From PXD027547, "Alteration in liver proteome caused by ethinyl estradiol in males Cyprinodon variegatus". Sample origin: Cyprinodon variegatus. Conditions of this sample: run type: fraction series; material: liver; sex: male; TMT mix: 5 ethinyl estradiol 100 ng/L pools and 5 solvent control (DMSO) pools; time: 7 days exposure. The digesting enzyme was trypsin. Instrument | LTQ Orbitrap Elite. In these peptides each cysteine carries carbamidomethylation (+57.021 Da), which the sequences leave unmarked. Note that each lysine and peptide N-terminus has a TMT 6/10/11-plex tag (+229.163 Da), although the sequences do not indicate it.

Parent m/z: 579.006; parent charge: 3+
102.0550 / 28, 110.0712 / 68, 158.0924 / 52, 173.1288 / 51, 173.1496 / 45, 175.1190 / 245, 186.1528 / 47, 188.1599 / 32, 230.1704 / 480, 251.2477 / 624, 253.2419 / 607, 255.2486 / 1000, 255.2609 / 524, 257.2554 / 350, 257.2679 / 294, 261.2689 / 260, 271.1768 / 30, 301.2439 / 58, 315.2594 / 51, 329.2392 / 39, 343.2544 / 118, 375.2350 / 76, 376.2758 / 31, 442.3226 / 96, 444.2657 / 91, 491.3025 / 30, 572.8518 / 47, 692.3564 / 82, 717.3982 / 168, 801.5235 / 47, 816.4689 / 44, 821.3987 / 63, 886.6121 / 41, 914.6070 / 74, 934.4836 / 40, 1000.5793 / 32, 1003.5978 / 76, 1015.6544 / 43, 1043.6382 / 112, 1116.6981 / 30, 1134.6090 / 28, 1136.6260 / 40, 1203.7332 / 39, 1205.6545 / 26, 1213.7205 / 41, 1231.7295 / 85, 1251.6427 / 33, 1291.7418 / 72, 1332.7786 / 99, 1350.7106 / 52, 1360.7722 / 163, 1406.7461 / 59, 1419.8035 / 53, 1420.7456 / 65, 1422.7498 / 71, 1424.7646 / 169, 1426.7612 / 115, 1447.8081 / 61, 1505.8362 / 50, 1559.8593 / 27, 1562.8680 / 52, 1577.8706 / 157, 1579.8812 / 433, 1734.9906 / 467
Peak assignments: 230.1704 cleaved tag; 1734.9906 prec; 175.1190 y(1); 1360.7722 b(8); 1332.7786 a(8); 444.2657 b(2); 1231.7295 b(7); 692.3564 y(6); 375.2350 y(3); 914.6070 b(4); 1291.7418 y(9); 821.3987 y(7); 1447.8081 b(9); 301.2439 a(1); 1419.8035 a(9); 158.0924 y(1)-NH3; 801.5235 b(3); 572.8518 b(6)(2+); 1213.7205 b(7)-H2O; 886.6121 a(4); 934.4836 y(8); 1203.7332 a(7); 329.2392 b(1); 271.1768 y(2)-NH3; 102.0550 E immonium
Proposed peptide: VDKLETSESLR, 0.99
PTMs: only the fixed ones
Calculated mass: 1733.9929 Da
Matched intensity: 30%
Backbone bonds with an ion: 10 of 10
Source protein: Clathrin heavy chain (A0A3Q2D728)